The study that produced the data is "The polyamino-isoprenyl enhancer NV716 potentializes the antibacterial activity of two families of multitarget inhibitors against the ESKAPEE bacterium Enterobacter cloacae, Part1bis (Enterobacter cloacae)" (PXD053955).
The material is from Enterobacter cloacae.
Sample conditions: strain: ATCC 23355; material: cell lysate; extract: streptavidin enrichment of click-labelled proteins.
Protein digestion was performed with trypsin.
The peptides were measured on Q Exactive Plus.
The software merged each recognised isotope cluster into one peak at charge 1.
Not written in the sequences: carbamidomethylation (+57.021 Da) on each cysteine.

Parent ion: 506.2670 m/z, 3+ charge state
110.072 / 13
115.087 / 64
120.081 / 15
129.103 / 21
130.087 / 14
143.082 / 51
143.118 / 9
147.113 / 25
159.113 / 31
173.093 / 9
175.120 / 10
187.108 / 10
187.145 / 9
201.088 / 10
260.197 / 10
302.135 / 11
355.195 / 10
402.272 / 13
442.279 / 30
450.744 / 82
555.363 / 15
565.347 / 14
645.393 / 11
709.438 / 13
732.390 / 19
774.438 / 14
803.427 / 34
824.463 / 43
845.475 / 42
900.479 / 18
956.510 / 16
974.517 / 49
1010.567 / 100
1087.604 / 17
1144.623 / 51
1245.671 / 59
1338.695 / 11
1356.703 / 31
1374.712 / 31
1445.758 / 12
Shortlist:
* AAETGLEAEKDAALK, probability 0.99
Elemental formula: C64H109N17O25 | Explained intensity: 54% | Bonds covered: 12 of 14 | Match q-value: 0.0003 | Protein: Uncharacterized protein (HWQ14_13480, A0A7H8UFJ9) | Position in protein: 55-69 | Organism: Enterobacter cloacae | Order not fixed by the main ion series: K10-D11
Fragment annotation: 147.113 -> y1 | 260.197 -> y2 | 402.272 -> y4 | 645.393 -> y6 | 774.438 -> y7 | 845.475 -> y8 | 974.517 -> y9 | 1087.604 -> y10 | 1144.623 -> y11 | 1245.671 -> y12 | 1374.712 -> y13 | 1445.758 -> y14 | 143.082 -> b2 | 129.103 -> y1-H2O | 130.087 -> y1-NH3 | 956.510 -> y9-H2O | 1356.703 -> y13-H2O | 115.087 -> a2 | 173.093 -> int. AE-CO | 201.088 -> int. AE | 302.135 -> int. AET